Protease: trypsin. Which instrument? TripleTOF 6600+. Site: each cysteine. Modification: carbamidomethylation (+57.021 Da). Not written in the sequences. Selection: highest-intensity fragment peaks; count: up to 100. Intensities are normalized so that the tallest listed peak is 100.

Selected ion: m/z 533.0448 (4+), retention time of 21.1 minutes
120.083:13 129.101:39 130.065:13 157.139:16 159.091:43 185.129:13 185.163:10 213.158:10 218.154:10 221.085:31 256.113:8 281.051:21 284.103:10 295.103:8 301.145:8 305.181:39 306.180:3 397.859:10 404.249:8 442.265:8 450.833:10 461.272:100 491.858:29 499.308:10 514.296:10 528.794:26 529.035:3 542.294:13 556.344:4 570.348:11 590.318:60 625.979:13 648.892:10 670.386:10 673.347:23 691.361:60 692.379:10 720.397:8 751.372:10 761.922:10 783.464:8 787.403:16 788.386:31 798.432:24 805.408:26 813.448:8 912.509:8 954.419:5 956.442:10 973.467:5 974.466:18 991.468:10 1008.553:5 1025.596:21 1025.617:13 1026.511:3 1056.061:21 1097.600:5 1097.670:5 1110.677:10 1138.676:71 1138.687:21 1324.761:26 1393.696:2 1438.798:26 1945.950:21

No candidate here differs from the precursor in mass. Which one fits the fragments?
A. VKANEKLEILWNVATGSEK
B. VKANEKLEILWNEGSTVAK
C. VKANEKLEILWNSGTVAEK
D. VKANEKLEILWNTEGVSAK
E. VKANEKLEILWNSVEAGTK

D.

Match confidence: 0.99
Peak assignments: 129.10 y1-H2O, 159.09 immonium W, 218.15 y2, 305.18 y3, 404.25 y4, 442.27 b11+++, 461.27 y5, 514.30 a5, 528.79 p-NH3++++, 542.29 b5, 590.32 y6, 670.39 b6, 673.35 y7-H2O, 691.36 y7, 761.92 b13-NH3++, 783.46 b7, 787.40 y8-H2O, 788.39 y8-NH3, 805.41 y8, 912.51 b8, 973.47 y9-H2O, 974.47 y9-NH3, 991.47 y9, 1008.55 b9-NH3, 1025.60 b9, 1138.69 b10, 1324.76 b11, 1438.80 b12